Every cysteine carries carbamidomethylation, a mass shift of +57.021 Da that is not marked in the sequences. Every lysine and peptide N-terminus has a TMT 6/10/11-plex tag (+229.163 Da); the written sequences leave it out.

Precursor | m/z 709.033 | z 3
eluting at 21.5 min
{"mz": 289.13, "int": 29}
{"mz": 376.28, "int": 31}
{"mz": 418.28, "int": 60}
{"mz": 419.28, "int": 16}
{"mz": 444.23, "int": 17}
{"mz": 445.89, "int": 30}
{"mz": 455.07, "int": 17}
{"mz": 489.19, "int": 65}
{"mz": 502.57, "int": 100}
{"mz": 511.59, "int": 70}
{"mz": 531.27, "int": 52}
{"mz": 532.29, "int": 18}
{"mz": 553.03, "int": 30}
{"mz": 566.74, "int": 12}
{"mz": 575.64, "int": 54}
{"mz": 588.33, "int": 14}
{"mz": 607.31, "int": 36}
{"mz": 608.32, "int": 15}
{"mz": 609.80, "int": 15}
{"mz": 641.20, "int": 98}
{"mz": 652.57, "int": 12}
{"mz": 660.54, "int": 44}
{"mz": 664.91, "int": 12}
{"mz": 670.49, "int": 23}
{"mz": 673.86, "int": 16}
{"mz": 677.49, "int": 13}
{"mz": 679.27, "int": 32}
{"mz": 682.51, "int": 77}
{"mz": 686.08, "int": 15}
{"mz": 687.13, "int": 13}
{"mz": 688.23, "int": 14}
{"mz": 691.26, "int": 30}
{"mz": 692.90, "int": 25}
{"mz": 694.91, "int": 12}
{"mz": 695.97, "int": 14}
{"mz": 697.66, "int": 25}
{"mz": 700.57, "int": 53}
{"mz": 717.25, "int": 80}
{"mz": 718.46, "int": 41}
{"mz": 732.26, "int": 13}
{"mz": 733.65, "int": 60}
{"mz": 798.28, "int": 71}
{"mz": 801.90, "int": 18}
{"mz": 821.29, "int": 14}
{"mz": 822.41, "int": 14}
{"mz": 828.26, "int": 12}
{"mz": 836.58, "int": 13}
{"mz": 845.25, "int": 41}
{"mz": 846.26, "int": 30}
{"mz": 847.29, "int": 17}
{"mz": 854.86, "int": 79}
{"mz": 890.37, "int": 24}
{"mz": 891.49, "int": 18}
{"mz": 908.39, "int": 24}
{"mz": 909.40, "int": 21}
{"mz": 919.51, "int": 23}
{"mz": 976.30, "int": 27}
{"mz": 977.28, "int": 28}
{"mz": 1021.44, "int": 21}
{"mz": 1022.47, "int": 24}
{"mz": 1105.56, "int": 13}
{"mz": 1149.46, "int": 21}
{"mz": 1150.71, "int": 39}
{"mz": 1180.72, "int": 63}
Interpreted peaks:
ion	m/z
y2	289.13
y3	418.28
y4	531.27
y5	660.54
y6	717.25
y7	845.25
y8++	489.19
y9++	553.03
y10++	609.80
b2	444.23
b3	607.31
b5	821.29
b6	908.39
b7	1021.44
b8	1149.46
b8++	575.64
b9++	641.20
b11++	733.65
b12++	798.28
b13++	854.86
y7-NH3	828.26
b6-H2O	890.37
b10-H2O++	695.97
y8 or b15++	976.30
y3 13C	419.28
y4 13C	532.29
b3 13C	608.32
Putative peptide: TIYVDSLQMQGEIENR (99%)
Monoisotopic mass: 2124.0724 Da
Cleavages seen: 12 of 15
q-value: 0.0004
From protein: Tyrosine-protein kinase transmembrane receptor ROR2 (ROR2, Q01974)
Protein positions: 190-205
Order not fixed by the main ion series: T1-I2, V4-D5, N15-R16

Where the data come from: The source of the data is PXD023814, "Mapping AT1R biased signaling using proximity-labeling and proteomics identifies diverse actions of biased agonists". Biological source: Homo sapiens. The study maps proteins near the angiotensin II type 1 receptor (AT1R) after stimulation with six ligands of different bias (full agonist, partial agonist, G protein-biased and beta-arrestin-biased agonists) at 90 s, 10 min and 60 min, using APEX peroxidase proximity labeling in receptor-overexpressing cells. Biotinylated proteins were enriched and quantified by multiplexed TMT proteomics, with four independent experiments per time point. Recorded for this sample: material: cells (streptavidin-enriched proximity-labeled proteins); genotype: doxycycline-inducible AT1R-APEX overexpression; extract: biotin-streptavidin enrichment; method: TMT multiplexed labeling, Orbitrap. enzyme=trypsin. Dissociation method: CID. MS2 resolution: low (0.5 m/z tolerance).